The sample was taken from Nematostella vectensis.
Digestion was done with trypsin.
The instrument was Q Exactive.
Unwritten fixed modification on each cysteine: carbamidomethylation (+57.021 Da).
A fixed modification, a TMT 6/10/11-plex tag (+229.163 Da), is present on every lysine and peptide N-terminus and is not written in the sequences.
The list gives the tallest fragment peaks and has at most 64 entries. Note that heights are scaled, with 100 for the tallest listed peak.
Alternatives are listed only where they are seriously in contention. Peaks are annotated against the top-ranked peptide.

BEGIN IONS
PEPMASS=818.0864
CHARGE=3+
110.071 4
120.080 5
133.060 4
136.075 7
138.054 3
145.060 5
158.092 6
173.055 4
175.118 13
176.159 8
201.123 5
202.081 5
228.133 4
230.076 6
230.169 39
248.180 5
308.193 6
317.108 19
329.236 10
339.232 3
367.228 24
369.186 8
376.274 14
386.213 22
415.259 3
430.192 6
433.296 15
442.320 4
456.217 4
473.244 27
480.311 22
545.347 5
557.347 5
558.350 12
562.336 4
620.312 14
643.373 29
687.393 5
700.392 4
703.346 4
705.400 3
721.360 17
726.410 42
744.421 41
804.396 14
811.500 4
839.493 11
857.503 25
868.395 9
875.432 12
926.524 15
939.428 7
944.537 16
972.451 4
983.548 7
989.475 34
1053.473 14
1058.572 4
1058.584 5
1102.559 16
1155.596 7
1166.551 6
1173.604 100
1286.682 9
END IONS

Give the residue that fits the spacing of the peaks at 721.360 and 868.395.
Observed difference: 147.035. Matching residue: methionine (M) with oxidation. Residue mass: 147.035.

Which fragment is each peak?
imm. H at 110.071; imm. F at 120.080; imm. Y at 136.075; internal SG at 145.060; y1-NH3 at 158.092; internal GD at 173.055; y1 at 175.118; internal LS at 201.123; internal SGG at 202.081; internal IN at 228.133; internal GGD at 230.076; whole tag at 230.169; internal SGGD at 317.108; a1 at 339.232; b1 at 367.228; y3-NH3 at 369.186; y3 at 386.213; y4-NH3 at 456.217; y4 at 473.244; b2 at 480.311; y5 at 620.312; b3 at 643.373; b11(2+) at 700.392; y6-H2O at 703.346; y6 at 721.360; b4-H2O at 726.410; b4 at 744.421; y7-CH4SO at 804.396; b5-H2O at 839.493; b5 at 857.503; y7 at 868.395; y8-CH4SO at 875.432; b6-H2O at 926.524; y8 at 939.428; b6 at 944.537; b7-H2O at 983.548; y9-CH4SO at 989.475; y9 at 1053.473; b8 at 1058.584; y10-CH4SO at 1102.559; b9-H2O at 1155.596; y10 at 1166.551; b9 at 1173.604; b10 at 1286.682

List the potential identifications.
HLYTLSGGDIINAM[Oxidation]TFSPNR [almost certain, 99%]

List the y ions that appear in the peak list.
y1, y3, y4, y5, y6, y7, y8, y9 and y10.

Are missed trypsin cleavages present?
No, none.